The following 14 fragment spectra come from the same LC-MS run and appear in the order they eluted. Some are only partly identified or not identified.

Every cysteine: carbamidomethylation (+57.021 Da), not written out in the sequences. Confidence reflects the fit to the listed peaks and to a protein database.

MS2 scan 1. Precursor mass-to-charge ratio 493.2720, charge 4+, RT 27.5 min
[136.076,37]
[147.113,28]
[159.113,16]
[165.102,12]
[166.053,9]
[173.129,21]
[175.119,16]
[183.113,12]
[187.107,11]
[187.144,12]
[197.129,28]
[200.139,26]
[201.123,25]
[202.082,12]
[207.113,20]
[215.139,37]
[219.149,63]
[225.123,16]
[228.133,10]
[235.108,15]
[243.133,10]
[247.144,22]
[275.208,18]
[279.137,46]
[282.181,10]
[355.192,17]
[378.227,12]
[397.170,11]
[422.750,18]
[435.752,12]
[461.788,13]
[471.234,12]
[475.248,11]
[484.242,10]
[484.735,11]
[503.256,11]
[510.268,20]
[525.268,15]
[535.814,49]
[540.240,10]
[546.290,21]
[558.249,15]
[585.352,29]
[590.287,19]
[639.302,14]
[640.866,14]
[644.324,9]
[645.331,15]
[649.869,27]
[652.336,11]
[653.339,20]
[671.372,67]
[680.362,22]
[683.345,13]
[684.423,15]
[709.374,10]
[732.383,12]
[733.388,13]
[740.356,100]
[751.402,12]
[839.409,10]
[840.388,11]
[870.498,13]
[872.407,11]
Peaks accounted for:
y1: 147.11
y2: 275.21
y6: 671.37
y8: 870.50
y8++: 435.75
y10++: 535.81
y11++: 585.35
y12++: 649.87
b2: 243.13
b6: 558.25
y3-NH3++: 187.11
y12-H2O++: 640.87
b2-H2O: 225.12
b6-H2O: 540.24
b17-NH3++: 839.41
a2: 215.14
int GGS: 202.08
int LGG: 228.13
int PPSD: 397.17
int PPSDK: 525.27
Candidates:
- ELGGSNIEVSLAKPPSDKK selected as M+1, probability 99%
Formula: C85H145N23O30
Calculated mass: 1968.0528 Da
Matched intensity: 33%

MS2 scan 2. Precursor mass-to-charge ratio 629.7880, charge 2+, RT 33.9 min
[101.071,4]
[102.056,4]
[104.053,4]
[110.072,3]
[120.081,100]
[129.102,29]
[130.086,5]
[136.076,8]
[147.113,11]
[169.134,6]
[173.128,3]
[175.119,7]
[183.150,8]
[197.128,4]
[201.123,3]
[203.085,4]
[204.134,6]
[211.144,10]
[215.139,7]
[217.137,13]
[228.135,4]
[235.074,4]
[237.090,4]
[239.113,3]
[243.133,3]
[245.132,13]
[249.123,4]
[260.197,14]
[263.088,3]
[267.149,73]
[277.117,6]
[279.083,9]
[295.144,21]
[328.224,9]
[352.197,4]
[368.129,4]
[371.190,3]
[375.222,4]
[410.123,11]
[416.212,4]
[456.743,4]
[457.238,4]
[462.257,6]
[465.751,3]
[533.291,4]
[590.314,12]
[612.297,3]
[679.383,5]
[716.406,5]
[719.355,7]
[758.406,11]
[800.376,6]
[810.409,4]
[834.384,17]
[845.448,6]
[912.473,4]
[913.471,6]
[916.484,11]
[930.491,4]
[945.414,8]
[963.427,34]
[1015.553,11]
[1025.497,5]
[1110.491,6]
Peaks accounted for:
y1: 147.11
y2: 260.20
y3: 375.22
y4: 462.26
y5: 533.29
y5++: 267.15
y6: 590.31
y7: 719.36
y8: 834.38
y9: 963.43
y10: 1110.49
b2: 295.14
y1-H2O: 129.10
y1-NH3: 130.09
y9-H2O: 945.41
int FE-CO: 249.12
int FE: 277.12
imm(E): 102.06
imm(F): 120.08
Candidates:
- FFEDEGASDLK selected as M+1, probability 99%
Formula: C56H80N12O21
Calculated mass: 1256.5561 Da
Matched intensity: 58%

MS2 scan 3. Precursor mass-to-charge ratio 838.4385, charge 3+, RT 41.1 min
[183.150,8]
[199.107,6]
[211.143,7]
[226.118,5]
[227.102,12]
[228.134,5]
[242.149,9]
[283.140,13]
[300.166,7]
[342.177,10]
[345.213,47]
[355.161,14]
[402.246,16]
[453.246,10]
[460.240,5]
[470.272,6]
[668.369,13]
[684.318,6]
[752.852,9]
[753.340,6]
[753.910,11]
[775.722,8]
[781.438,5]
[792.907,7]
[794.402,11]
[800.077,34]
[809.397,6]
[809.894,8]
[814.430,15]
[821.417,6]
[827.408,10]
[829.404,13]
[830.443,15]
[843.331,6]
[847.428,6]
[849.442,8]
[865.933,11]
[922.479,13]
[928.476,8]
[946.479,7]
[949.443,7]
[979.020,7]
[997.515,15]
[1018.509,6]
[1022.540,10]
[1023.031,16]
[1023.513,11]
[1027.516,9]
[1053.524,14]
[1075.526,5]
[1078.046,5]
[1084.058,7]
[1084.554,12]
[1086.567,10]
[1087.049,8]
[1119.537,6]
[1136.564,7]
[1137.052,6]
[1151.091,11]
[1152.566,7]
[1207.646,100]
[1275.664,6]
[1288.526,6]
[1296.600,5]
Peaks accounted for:
y3: 345.21
y4: 460.24
y8: 814.43
y9: 928.48
y11: 1136.56
y12: 1296.60
y13++: 684.32
y14++: 752.85
y15++: 809.40
y16++: 865.93
y17++: 922.48
y18++: 979.02
y19++: 1022.54
y20++: 1086.57
y21++: 1151.09
y22+++: 800.08
b2: 211.14
b6: 668.37
b7: 781.44
b15++: 849.44
b20++: 1084.06
y11-NH3: 1119.54
y20-NH3++: 1078.05
b20-NH3++: 1075.53
a2: 183.15
int PEQ: 355.16
y15++ iso1: 809.89
b20++ iso1: 1084.55
Candidates:
- IPEQSIILLHACAHNPTGVDPTK selected as M+2, probability 99%
Formula: C110H179N31O34S
Calculated mass: 2510.2951 Da
Matched intensity: 42%

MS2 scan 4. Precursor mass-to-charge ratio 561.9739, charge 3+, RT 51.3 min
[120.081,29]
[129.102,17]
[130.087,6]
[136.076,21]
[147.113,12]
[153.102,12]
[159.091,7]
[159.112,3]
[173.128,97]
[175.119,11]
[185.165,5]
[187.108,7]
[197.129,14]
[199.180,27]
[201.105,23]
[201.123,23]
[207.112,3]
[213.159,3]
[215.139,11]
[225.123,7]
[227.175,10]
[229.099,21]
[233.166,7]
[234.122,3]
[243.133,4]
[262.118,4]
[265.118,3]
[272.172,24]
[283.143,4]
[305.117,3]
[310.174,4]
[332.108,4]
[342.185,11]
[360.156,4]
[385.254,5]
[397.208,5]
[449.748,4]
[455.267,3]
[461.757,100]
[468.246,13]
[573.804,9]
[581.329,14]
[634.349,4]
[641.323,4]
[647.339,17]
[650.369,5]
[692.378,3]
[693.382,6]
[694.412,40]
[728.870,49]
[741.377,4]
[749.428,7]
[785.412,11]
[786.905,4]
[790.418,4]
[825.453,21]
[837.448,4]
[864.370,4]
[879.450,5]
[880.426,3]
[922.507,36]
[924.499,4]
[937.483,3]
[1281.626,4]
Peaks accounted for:
y1: 175.12
y3: 385.25
y10++: 573.80
y11++: 647.34
y12++: 728.87
y13++: 785.41
b2: 227.18
b11-NH3: 1281.63
b11-NH3++: 641.32
a2: 199.18
int GEPL: 397.21
imm(F): 120.08
imm(Y): 136.08
Candidates:
- LLYFNFTGRGEPLR selected as M+1, probability 70%
- LIYFNFTGRGEPIR selected as M+1, probability 20%
Leucine and isoleucine cannot be told apart here.

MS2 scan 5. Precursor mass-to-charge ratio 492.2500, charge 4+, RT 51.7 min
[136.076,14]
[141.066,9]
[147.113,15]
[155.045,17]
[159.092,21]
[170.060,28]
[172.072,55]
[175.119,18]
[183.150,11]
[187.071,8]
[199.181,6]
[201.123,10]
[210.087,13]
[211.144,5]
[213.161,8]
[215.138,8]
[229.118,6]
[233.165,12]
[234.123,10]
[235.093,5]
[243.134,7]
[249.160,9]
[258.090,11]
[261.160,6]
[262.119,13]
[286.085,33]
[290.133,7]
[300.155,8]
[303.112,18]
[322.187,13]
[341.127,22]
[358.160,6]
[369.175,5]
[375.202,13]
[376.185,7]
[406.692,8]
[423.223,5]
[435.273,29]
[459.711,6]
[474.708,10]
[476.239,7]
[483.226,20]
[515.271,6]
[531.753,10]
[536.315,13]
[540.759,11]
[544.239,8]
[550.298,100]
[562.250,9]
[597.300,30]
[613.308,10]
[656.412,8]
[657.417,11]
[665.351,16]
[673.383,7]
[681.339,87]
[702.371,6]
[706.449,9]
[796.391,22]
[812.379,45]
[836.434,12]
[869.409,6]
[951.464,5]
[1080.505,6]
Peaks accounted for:
y1: 147.11
y7: 951.46
y7++: 476.24
y8: 1080.51
y8++: 540.76
y9++: 597.30
b2: 229.12
y8-H2O++: 531.75
a2: 201.12
imm(W): 159.09
Candidates:
- LDVESDIIETWKEMEK selected as M+1, probability 45%

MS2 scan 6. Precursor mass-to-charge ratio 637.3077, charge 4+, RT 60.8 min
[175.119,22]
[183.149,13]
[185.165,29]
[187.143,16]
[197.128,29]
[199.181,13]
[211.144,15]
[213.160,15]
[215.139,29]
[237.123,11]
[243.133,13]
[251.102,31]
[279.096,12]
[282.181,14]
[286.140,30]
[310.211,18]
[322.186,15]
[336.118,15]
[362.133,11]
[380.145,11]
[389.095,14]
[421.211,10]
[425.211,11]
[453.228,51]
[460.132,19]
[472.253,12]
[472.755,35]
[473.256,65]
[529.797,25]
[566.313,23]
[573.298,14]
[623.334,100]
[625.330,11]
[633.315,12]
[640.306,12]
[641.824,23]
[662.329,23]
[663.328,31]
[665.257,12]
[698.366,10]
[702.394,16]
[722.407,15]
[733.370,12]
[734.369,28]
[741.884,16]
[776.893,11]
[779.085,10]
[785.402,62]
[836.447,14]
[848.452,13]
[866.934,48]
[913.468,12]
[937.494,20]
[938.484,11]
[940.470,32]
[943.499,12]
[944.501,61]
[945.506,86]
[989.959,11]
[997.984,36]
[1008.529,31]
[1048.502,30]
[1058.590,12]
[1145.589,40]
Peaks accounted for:
y1: 175.12
y2: 322.19
y3: 453.23
y4: 566.31
y5: 623.33
y6: 722.41
y7: 836.45
y8: 937.49
y9: 1008.53
y10: 1145.59
y10++: 573.30
y11++: 641.82
y12++: 698.37
y13++: 741.88
y14++: 785.40
y15++: 866.93
y16++: 940.47
y17++: 997.98
y18++: 1048.50
b3: 286.14
b18++: 989.96
y11-NH3++: 633.32
y13-NH3++: 733.37
y14-NH3++: 776.89
int YS: 251.10
int DY: 279.10
int GDY: 336.12
int DYT-H2O: 362.13
int DYT: 380.15
int SSIH: 425.21
Candidates:
- IGDYTDFYSSIHHATNVGIMFR selected as M+2, probability 99%
Formula: C115H166N30O34S
Calculated mass: 2543.1903 Da
Matched intensity: 51%

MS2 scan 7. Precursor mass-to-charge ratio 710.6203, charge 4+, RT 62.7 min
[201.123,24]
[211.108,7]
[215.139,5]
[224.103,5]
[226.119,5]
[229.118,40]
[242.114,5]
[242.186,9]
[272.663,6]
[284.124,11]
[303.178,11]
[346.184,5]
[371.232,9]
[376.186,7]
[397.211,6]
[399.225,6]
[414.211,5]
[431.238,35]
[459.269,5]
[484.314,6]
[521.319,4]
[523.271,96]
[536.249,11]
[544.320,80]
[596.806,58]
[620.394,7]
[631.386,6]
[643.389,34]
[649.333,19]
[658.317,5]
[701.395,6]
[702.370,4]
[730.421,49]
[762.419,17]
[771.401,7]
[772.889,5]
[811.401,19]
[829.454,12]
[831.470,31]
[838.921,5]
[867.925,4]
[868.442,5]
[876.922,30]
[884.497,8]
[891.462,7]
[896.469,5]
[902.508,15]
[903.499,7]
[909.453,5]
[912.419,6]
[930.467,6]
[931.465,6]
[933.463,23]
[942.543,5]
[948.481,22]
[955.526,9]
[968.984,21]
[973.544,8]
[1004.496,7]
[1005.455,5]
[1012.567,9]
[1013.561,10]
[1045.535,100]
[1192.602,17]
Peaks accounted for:
y2: 303.18
y3: 431.24
y4: 544.32
y4++: 272.66
y5: 643.39
y6: 730.42
y7: 831.47
y8: 902.51
y9: 973.54
b2: 242.19
b3: 371.23
b4: 484.31
b5: 631.39
b14++: 811.40
b15++: 876.92
b16++: 933.46
b17++: 968.98
b18++: 1004.50
y3-NH3: 414.21
y8-H2O: 884.50
y9-H2O: 955.53
b15-H2O++: 867.93
int SL: 201.12
int LD: 229.12
Candidates:
- IKEIFTSLDDDKTDMLAATSVLQQR selected as M+1, probability 99%
Formula: C122H204N32O43S
Calculated mass: 2837.4481 Da
Matched intensity: 48%

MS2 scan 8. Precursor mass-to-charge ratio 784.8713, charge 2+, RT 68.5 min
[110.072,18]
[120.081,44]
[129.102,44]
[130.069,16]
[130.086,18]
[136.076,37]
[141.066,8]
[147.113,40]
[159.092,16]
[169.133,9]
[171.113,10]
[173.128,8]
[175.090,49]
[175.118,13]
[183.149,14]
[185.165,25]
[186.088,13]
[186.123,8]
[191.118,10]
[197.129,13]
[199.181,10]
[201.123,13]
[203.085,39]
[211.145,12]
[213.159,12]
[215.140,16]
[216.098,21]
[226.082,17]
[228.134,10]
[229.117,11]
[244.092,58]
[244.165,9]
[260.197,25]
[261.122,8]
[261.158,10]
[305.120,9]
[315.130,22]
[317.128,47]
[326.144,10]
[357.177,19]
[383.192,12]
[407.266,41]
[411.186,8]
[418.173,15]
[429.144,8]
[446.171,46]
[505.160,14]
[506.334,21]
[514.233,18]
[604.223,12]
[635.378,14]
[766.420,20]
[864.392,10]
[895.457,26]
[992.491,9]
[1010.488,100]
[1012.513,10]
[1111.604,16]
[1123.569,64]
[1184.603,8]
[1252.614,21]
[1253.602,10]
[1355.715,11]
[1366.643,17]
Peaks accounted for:
y1: 147.11
y2: 260.20
y3: 407.27
y4: 506.33
y5: 635.38
y6: 766.42
y7: 895.46
y8: 1010.49
y9: 1123.57
y10: 1252.61
b2: 203.09
b3: 317.13
b4: 446.17
y1-H2O: 129.10
y1-NH3: 130.09
b4-NH3: 429.14
a2: 175.09
a4: 418.17
int AN: 186.09
int ID-CO: 201.12
int NE-CO: 216.10
int NE-H2O: 226.08
int ID: 229.12
int NE: 244.09
int FL: 261.16
int ANE: 315.13
int NEI: 357.18
int DEME: 505.16
imm(F): 120.08
Candidates:
- MANEIDEMEVFLK, probability 99%
Formula: C68H109N15O23S2
Calculated mass: 1567.7262 Da
Matched intensity: 67%

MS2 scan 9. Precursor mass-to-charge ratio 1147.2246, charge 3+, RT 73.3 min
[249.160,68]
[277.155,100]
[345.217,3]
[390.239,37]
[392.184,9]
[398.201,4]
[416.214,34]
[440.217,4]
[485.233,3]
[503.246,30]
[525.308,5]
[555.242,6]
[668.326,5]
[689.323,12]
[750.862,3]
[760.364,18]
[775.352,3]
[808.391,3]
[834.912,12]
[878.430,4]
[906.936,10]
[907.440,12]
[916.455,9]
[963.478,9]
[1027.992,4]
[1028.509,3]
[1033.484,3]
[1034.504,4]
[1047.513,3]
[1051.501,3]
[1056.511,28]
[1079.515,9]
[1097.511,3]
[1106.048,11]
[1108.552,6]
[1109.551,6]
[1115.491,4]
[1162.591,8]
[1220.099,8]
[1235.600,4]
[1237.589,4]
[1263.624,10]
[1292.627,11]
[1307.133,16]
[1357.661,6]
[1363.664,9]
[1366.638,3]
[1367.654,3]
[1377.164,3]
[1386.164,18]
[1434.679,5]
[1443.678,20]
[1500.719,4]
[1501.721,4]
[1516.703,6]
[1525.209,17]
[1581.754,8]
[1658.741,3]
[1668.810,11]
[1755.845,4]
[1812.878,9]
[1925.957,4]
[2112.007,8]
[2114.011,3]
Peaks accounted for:
y4: 416.21
y5: 503.25
y6: 689.32
y7: 760.36
y9: 916.46
y10: 1079.52
y12: 1235.60
y13: 1292.63
y14: 1363.66
y15: 1500.72
y15++: 750.86
y17: 1668.81
y17++: 834.91
y18: 1755.85
y18++: 878.43
y19: 1812.88
y19++: 906.94
y20: 1925.96
y20++: 963.48
y21++: 1027.99
y22: 2112.01
y22++: 1056.51
y23++: 1106.05
y24++: 1162.59
y25++: 1220.10
y26++: 1263.62
y27++: 1307.13
y28++: 1357.66
y29++: 1386.16
y30++: 1443.68
y31++: 1525.21
y32++: 1581.75
b2: 277.16
b3: 390.24
b5: 668.33
b10: 1115.49
y4-H2O: 398.20
y5-H2O: 485.23
y22-H2O++: 1047.51
y29-H2O++: 1377.16
y30-H2O++: 1434.68
y31-NH3++: 1516.70
b7-H2O: 808.39
b13-H2O: 1366.64
a2: 249.16
int LYD: 392.18
int YLY: 440.22
int YLYD: 555.24
y19++ iso1: 907.44
y15 iso1: 1501.72
Candidates:
- IYLYDGTSSDLVGEIGSPAHAGGVYGVAWSPDGK selected as M+1, probability 99%
Formula: C155H228N38O51
Calculated mass: 3437.6416 Da
Matched intensity: 93%

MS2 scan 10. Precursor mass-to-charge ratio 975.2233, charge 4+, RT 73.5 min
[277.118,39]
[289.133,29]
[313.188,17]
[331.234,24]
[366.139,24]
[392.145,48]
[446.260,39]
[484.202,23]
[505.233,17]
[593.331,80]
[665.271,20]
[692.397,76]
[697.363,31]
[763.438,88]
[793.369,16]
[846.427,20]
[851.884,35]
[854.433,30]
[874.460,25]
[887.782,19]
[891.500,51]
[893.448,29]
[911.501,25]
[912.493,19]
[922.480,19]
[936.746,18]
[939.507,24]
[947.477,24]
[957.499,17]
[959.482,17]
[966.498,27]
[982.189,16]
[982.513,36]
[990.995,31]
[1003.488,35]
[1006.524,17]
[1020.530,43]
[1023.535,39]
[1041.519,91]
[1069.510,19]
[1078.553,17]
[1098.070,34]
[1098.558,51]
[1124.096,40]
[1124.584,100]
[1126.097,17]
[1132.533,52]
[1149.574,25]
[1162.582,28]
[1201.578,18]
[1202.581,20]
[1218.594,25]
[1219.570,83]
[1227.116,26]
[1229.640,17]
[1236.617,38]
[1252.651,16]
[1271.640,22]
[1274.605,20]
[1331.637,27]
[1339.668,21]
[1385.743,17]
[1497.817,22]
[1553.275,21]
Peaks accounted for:
y3: 331.23
y4: 446.26
y5: 593.33
y6: 692.40
y7: 763.44
y8: 891.50
y9: 1020.53
y10: 1149.57
y11: 1236.62
y15++: 854.43
y17++: 947.48
y18++: 991.00
y19++: 1041.52
y20++: 1098.07
y21++: 1162.58
y22++: 1227.12
y24++: 1339.67
y24+++: 893.45
b2: 277.12
b3: 392.15
b4: 505.23
b5: 665.27
b6: 793.37
b8: 1003.49
b9: 1132.53
b10: 1219.57
b14++: 851.88
b22++: 1274.61
y8-NH3: 874.46
y11-H2O: 1218.59
b10-H2O: 1201.58
int CK: 289.13
int PQEE: 484.20
b10-H2O iso1: 1202.58
Candidates:
- FEDLCKPLESPQEEITSSVKDDLSEEQAVFDIAK selected as M+1, probability 99%
Formula: C169H266N40O63S
Calculated mass: 3895.8561 Da
Matched intensity: 62%

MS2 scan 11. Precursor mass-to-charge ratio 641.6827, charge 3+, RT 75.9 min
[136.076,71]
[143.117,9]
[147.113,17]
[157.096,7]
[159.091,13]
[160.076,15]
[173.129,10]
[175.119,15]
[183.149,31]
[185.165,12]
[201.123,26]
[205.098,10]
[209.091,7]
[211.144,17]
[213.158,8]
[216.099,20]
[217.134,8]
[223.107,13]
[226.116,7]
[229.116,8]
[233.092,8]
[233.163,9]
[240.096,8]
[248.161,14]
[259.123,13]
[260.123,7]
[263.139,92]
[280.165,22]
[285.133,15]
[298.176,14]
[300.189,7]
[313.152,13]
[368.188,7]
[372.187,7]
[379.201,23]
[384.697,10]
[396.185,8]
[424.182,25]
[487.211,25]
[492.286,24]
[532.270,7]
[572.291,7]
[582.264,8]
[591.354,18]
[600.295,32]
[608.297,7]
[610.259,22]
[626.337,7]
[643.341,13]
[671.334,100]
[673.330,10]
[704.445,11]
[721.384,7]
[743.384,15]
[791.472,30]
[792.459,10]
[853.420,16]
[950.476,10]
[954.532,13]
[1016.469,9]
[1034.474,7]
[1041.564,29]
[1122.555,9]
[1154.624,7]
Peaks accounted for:
y1: 147.11
y2: 248.16
y3: 379.20
y4: 492.29
y5: 591.35
y7: 791.47
y8: 954.53
y9: 1041.56
b2: 285.13
b4: 487.21
b5: 600.30
b6: 671.33
b7++: 384.70
a6: 643.34
int LS-CO: 173.13
int PL-CO: 183.15
int LV-CO: 185.17
int LS: 201.12
int PL: 211.14
int LV: 213.16
int PLS-H2O: 280.17
int PLS: 298.18
int SLV: 300.19
imm(Y): 136.08
Candidates:
- HFMALAPLSYSLVIMTK selected as M+1, probability 99%
Formula: C90H144N20O22S2
Calculated mass: 1921.0205 Da
Matched intensity: 54%

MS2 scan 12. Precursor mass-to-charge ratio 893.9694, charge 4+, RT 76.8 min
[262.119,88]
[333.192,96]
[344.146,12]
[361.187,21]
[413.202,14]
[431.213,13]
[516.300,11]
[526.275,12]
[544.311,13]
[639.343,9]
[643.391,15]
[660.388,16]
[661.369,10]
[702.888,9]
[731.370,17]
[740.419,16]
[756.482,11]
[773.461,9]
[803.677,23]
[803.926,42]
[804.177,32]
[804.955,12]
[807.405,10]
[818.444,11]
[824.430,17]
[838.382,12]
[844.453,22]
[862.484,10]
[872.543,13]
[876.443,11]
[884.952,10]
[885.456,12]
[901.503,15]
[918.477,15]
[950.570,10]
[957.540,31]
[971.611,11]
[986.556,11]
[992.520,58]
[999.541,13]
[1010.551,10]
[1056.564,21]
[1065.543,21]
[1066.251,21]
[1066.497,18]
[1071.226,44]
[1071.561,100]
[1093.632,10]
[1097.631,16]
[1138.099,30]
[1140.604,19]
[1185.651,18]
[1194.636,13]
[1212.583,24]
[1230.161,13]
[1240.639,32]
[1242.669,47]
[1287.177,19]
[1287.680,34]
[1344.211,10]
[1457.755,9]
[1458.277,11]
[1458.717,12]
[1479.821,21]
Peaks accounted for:
y4: 544.31
y5: 643.39
y6: 756.48
y8: 950.57
y9: 1097.63
y12: 1479.82
y12++: 740.42
y16++: 999.54
y17++: 1056.56
y18++: 1138.10
y19++: 1194.64
y20++: 1230.16
y21++: 1287.18
y24++: 1458.28
y27+++: 1071.56
b3: 262.12
b4: 361.19
y19-H2O++: 1185.65
a4: 333.19
int PSIN(deam): 413.20
y21++ iso1: 1287.68
Candidates:
- FGGVPSIN(deam)NLNAIYNFQDKPWVFGHLVQLQR, probability 30%
- FGGVPSINNLNAIYNFQDKPWVFGHLVQLQR selected as M+1, probability 25%
- FGGVPSINN(deam)LNAIYNFQDKPWVFGHLVQLQR, probability 25%
- FGGVPSINNLN(deam)AIYNFQDKPWVFGHLVQLQR, probability 5%
A deamidated peptide is hard to tell from a heavier isotope of the unmodified one.

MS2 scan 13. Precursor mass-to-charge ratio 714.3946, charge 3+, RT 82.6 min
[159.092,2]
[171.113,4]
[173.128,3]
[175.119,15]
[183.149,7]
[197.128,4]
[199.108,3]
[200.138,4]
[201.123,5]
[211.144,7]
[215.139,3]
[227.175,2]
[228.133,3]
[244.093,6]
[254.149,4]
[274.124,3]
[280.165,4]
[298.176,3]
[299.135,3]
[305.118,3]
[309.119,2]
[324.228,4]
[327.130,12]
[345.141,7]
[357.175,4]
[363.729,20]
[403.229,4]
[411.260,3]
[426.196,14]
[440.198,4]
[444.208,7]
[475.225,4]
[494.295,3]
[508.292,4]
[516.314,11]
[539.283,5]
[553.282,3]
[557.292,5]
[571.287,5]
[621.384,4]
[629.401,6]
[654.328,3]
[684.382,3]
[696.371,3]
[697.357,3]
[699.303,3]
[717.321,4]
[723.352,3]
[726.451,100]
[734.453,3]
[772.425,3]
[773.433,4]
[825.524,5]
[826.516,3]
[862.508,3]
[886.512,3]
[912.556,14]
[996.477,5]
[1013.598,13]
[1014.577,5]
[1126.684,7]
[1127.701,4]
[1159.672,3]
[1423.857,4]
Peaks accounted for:
y1: 175.12
y3: 403.23
y4: 516.31
y5: 629.40
y6: 726.45
y6++: 363.73
y7: 825.52
y8: 912.56
y9: 1013.60
y10: 1126.68
y13: 1423.86
b3: 244.09
b4: 345.14
b5: 444.21
b6: 557.29
b7: 717.32
b4-H2O: 327.13
b5-H2O: 426.20
b6-H2O: 539.28
b10-H2O: 996.48
int PT-CO: 171.11
int TV-CO: 173.13
int PL-CO: 183.15
int VP: 197.13
int PT: 199.11
int TV: 201.12
int PL: 211.14
int LT: 215.14
int LI: 227.18
int LC: 274.12
int PTV-H2O: 280.17
int PTV: 298.18
int PLI: 324.23
int PTVL: 411.26
Candidates:
- GDATVLCPTVLTSVPLILDR selected as M+1, probability 99%
Formula: C94H162N24O30S
Calculated mass: 2139.1609 Da
Matched intensity: 76%

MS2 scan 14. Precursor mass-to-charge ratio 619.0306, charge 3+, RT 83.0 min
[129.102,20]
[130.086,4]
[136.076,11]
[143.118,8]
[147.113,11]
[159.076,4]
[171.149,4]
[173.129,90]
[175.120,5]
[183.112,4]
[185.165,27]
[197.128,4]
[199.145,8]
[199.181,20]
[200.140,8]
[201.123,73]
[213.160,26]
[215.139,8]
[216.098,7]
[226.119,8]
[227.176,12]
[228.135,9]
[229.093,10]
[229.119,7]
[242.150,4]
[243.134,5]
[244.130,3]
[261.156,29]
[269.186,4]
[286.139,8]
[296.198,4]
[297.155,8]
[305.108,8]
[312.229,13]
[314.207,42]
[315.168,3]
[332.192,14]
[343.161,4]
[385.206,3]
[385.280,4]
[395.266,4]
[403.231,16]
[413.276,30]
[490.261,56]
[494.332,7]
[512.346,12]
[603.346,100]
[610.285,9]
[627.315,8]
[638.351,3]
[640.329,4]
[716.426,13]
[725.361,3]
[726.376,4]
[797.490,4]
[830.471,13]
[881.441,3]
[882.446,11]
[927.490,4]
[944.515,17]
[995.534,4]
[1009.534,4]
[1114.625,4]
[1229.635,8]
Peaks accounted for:
y1: 147.11
y2: 261.16
y3: 332.19
y4: 403.23
y5: 490.26
y6: 603.35
y7: 716.43
y8: 830.47
y9: 944.52
y11: 1114.63
y12: 1229.64
b2: 201.12
b3: 314.21
b4: 413.28
b5: 512.35
y1-H2O: 129.10
y1-NH3: 130.09
y2-NH3: 244.13
y3-NH3: 315.17
y9-NH3: 927.49
b2-H2O: 183.11
b3-H2O: 296.20
b4-H2O: 395.27
b5-H2O: 494.33
a2: 173.13
a4: 385.28
int SA: 159.08
int VV-CO: 171.15
int VL-CO: 185.17
int VV: 199.15
int IL-CO: 199.18
int LN-CO: 200.14
int VL: 213.16
int IL: 227.18
int LN: 228.14
int NN: 229.09
int LD: 229.12
int LDG: 286.14
int VLV: 312.23
int VLDG: 385.21
Candidates:
- TVLVVLDGLNNILSAANK selected as M+1, probability 99%
Formula: C82H144N22O26
Calculated mass: 1853.0622 Da
Matched intensity: 84%

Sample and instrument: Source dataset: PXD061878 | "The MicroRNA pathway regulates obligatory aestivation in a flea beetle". The specimen is from Psylliodes chrysocephalus. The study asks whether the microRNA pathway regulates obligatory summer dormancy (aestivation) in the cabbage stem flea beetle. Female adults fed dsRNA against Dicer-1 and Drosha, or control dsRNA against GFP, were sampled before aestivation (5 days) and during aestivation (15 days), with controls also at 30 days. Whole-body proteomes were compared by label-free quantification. Whole bodies of four females pooled, urea/thiourea extraction, chloroform/methanol precipitation, trypsin digestion in RapiGest, C18 StageTip cleanup; nano-LC reversed phase on Q Exactive HF, data-dependent top-10 HCD, label-free quantification in MaxQuant. Sample conditions: material: whole body, adult females (pool of 4). The peptides come from proteins digested with trypsin. Fragmentation used: HCD.